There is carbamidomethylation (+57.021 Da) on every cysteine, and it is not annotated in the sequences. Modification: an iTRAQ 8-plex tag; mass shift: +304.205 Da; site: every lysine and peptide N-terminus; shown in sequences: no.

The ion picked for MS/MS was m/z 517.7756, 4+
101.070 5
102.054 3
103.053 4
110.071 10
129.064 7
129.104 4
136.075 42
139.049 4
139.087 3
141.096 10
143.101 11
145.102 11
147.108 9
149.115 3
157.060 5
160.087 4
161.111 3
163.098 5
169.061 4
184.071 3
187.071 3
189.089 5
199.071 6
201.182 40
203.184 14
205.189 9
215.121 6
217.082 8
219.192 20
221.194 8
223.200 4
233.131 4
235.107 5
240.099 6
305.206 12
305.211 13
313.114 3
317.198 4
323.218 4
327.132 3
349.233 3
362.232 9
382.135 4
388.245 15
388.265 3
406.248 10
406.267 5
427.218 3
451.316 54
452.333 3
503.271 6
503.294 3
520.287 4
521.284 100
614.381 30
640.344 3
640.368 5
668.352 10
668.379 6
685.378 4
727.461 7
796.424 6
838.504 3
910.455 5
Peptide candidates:
1) TDFQGGSSEQLYK (near certain, 99%)
Calculated monoisotopic mass: 2067.0734 Da
Error: -0.1 ppm
Matched intensity: 48%
Backbone bonds with an ion: 7 of 12
Residues whose order the peaks leave open: T1-D2, S7-Q10
Peaks accounted for: 101.070 = imm. Q, 102.054 = imm. E, 136.075 = imm. Y, 199.071 = int SE-H2O, 217.082 = int SE, 305.211 = whole tag, 451.316 = y1, 503.271 = b2-H2O, 521.284 = b2, 614.381 = y2, 640.368 = a3, 668.352 = b3, 727.461 = y3, 796.424 = b4, 838.504 = y4-NH3, 910.455 = b6

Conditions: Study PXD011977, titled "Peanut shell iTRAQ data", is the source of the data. Sample organism: Arachis hypogaea. Conditions of this sample: run type: fraction series; material: shell; extract: high-pH reversed-phase peptide fraction; itraq channels: mixed treatment conditions. Proteins were digested with trypsin. Acquired on TripleTOF 5600.